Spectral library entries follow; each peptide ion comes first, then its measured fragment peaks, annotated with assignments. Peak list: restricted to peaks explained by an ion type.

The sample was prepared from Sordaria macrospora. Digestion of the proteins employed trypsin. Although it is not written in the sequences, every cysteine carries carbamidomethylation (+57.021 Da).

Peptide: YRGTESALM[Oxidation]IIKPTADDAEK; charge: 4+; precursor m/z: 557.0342
159.077; 4% (GT internal) | 199.181; 6% (II-CO internal) | 227.175; 2% (II internal) | 233.132; 16% (LM[Oxidation]-CO internal)
242.187; 9% (IK internal) | 258.145; 4% (y2-H2O) | 261.127; 20% (LM[Oxidation] internal) | 276.154; 3% (y2)
303.146; 4% (b2-NH3) | 320.172; 3% (b2) | 347.192; 11% (y3) | 374.213; 13% (LM[Oxidation]I internal)
385.173; 3% (PTAD internal) | 450.245; 2% (a4) | 460.231; 2% (b4-H2O) | 462.218; 9% (y4)
478.242; 8% (b4) | 500.199; 4% (PTADD internal) | 577.247; 5% (y5) | 579.286; 4% (a5)
607.284; 17% (b5) | 648.282; 9% (y6) | 666.321; 5% (a6) | 676.305; 15% (b6-H2O)
694.316; 21% (b6) | 737.358; 35% (a7) | 747.342; 8% (b7-H2O) | 749.328; 6% (y7)
765.353; 89% (b7) | 828.375; 10% (y8-H2O) | 846.384; 100% (y8) | 850.446; 7% (a8)
878.437; 22% (b8) | 974.479; 31% (y9) | 1025.468; 6% (b9) | 1087.560; 13% (y10)
1283.681; 9% (y12-CH4SO) | 1347.679; 21% (y12)
Confidence: 99%

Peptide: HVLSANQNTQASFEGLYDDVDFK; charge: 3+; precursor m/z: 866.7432
200.102; 4% (QA internal) | 207.113; 11% (SF-CO internal) | 209.139; 21% (a2) | 230.113; 8% (TQ internal)
235.107; 7% (SF internal) | 237.134; 30% (b2) | 243.108; 5% (NQ internal) | 277.118; 10% (FE internal)
294.181; 27% (y2) | 332.207; 10% (b3-H2O) | 334.140; 10% (FEG internal) | 350.218; 9% (b3)
394.125; 6% (YDD internal) | 409.209; 19% (y3) | 432.719; 3% (b8(2+)) | 437.250; 3% (b4)
490.278; 5% (b5-H2O) | 508.281; 29% (b5) | 538.761; 5% (b10-NH3(2+)) | 574.279; 5% (b11-NH3(2+))
617.802; 3% (b12-NH3(2+)) | 622.336; 13% (b6) | 623.305; 24% (y5) | 738.328; 33% (y6)
750.391; 27% (b7) | 864.423; 24% (b8) | 901.393; 72% (y7) | 947.463; 24% (b9-H2O)
965.487; 50% (b9) | 1014.463; 20% (y8) | 1071.497; 100% (y9) | 1075.523; 27% (b10-H2O)
1093.523; 21% (b10) | 1147.544; 5% (b11-NH3) | 1164.561; 48% (b11) | 1182.526; 6% (y10-H2O)
1200.540; 42% (y10) | 1233.574; 25% (b12-H2O) | 1251.585; 11% (b12) | 1347.592; 14% (y11)
1434.643; 33% (y12) | 1505.663; 31% (y13)
Confidence: 99%